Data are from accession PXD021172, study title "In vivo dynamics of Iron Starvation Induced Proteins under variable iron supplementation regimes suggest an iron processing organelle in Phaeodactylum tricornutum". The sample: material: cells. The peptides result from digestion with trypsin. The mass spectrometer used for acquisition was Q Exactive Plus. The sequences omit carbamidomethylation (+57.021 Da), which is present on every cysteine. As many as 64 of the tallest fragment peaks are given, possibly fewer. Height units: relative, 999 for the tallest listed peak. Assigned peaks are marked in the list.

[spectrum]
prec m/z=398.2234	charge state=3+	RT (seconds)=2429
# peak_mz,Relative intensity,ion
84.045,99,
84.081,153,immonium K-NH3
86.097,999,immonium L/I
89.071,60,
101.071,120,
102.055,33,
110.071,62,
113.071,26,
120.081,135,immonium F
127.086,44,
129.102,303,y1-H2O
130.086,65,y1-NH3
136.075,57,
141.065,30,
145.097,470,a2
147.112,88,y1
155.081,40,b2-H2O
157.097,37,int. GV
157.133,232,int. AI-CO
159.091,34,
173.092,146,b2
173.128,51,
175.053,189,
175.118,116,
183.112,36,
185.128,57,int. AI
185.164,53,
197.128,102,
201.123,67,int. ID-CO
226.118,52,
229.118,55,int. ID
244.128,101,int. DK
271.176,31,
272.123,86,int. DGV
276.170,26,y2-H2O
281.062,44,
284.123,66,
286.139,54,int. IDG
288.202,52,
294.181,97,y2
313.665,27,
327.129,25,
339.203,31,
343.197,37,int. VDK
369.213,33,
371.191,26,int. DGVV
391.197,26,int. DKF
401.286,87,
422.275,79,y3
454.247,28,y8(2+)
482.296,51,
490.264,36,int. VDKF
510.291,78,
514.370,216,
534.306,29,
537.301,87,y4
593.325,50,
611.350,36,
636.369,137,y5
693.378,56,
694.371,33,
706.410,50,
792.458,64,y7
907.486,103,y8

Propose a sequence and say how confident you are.
TAIDGVVDKFK
Conf.: confident, 99%

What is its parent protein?
succinate dehydrogenase (PTTT1_LOCUS43282, A0A8J9SUC5), residues 180 to 190.